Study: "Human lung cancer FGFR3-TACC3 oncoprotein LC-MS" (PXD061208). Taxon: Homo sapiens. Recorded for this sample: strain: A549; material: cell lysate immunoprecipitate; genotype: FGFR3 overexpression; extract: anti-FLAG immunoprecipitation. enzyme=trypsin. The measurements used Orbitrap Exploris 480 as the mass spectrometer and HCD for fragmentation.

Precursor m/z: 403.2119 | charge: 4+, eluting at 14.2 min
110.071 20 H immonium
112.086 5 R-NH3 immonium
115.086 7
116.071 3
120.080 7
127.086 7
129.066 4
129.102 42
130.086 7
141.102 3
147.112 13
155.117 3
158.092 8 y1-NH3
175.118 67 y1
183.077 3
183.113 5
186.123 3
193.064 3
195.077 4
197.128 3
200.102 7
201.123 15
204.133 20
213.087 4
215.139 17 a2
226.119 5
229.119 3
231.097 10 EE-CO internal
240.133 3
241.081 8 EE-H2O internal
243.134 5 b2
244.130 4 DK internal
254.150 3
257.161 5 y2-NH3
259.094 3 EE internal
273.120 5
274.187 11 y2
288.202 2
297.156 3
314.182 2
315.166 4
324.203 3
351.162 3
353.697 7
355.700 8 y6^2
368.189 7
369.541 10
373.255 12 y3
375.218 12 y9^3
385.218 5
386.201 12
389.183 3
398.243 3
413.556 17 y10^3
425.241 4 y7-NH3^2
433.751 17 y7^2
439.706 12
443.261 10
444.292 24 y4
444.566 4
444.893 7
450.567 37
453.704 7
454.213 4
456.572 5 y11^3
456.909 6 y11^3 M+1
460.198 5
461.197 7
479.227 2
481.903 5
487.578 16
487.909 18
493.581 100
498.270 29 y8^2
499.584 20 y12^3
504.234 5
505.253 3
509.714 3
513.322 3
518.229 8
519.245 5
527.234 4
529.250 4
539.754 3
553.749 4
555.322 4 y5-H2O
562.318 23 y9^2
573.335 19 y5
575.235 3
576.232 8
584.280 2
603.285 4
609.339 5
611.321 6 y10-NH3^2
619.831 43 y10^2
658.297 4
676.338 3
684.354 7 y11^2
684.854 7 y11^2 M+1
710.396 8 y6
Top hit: LEEDKERHEAVVR [near certain]
Mass error: -2.2 ppm; Intensity explained: 44%; Cleavages seen: 12 of 12; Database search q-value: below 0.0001; Protein match: Ensconsin (MAP7, Q14244); Observed mass: 1608.818 Da; Residues the ladder does not order: none